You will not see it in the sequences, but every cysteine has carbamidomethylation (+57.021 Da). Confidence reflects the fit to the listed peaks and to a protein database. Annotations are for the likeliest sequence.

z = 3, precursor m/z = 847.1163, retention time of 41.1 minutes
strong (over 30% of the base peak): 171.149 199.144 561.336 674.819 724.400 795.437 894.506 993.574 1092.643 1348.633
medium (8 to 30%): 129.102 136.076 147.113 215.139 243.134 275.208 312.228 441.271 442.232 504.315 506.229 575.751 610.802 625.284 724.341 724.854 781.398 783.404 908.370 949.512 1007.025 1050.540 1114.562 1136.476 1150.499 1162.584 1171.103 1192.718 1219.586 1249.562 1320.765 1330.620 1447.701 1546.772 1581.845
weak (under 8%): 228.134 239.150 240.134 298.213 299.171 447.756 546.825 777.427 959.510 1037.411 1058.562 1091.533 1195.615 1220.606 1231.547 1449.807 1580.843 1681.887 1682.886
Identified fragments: 129.102 = y1-H2O, 136.076 = Y immonium, 147.113 = y1, 171.149 = a2, 199.144 = b2, 215.139 = int. LE-CO, 243.134 = int. LE, 275.208 = y2, 298.213 = int. VVV, 312.228 = b3, 441.271 = b4, 447.756 = y8++, 504.315 = y4, 546.825 = y10++, 561.336 = y5, 674.819 = b12++, 724.400 = y6, 777.427 = y7-H2O, 795.437 = y7, 894.506 = y8, 959.510 = b9, 993.574 = y9, 1092.643 = y10, 1114.562 = y20++, 1162.584 = y21-NH3++, 1171.103 = y21++, 1219.586 = b11, 1320.765 = y12, 1330.620 = b12-H2O, 1348.633 = b12, 1447.701 = b13, 1449.807 = y13, 1546.772 = b14, 1580.843 = y14, 1581.845 = y14 isotope, 1681.887 = y15, 1682.886 = y15 isotope
Top candidate: VVLESDSKTMEEVVVVAYGTQKK
Probability: 0.99
Modifications: none; Monoisotopic mass: 2538.3251 Da; Mass error: +0.8 ppm; Matched intensity: 77%; Bond coverage: 17 of 22; Measured neutral mass: 2538.327 Da; Order taken from the database: S5-K8, T20-Q21

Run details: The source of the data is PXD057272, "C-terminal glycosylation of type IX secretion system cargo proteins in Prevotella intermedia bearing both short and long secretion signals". Species: Prevotella intermedia ATCC 25611 = DSM 20706. Sample conditions: strain: ATCC 25611; medium: brain-heart infusion and tryptic soy broth with hemin, vitamin K and cysteine; time: 24 h growth. The peptides come from proteins digested with trypsin. Which instrument? Orbitrap Fusion Lumos.